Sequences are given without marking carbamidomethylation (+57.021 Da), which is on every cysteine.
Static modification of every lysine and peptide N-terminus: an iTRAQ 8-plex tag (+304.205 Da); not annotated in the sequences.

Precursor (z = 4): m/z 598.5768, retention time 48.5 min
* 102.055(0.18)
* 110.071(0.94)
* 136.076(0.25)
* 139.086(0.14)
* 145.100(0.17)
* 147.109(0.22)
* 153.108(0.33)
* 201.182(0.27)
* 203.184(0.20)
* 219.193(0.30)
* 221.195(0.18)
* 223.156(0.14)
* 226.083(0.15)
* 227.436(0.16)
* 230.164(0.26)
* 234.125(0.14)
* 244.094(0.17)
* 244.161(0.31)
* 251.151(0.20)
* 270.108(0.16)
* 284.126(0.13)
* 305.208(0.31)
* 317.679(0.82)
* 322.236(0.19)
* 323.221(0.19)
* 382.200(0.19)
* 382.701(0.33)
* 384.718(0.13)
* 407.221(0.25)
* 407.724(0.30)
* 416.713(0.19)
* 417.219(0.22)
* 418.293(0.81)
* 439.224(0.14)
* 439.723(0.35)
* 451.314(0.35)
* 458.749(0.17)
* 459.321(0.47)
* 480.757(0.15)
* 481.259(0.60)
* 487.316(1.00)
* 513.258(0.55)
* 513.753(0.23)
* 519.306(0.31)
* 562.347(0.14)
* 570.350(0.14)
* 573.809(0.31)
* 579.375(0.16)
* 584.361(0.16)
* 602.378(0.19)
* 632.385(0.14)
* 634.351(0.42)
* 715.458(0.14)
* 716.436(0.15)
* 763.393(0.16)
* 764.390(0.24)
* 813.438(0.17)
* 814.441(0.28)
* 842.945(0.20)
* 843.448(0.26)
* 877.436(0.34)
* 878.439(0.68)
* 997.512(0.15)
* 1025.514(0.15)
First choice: LPSLFNPGDPDAFHQK (probable, 90%)
Calculated mass: 2390.2844 Da; Stretches of unproven order: P2-S3, F5-D9, P10-F13
Annotation:
m/z 110.071: Imm-H
m/z 305.208: cleaved tag
m/z 418.293: b1
m/z 451.314: y1
m/z 562.347: y2-NH3
m/z 573.809: y7++
m/z 579.375: y2
m/z 584.361: b3-H2O
m/z 602.378: b3
m/z 715.458: b4
m/z 716.436: y3

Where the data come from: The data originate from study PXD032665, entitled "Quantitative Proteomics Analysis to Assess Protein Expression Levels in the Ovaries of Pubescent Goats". The sample analysed here came from Capra hircus. Conditions of this sample: strain: Anhui white goat; material: ovary; itraq mix: prepubertal and pubertal ovaries. Digested with trypsin. The spectra were recorded on Q Exactive HF.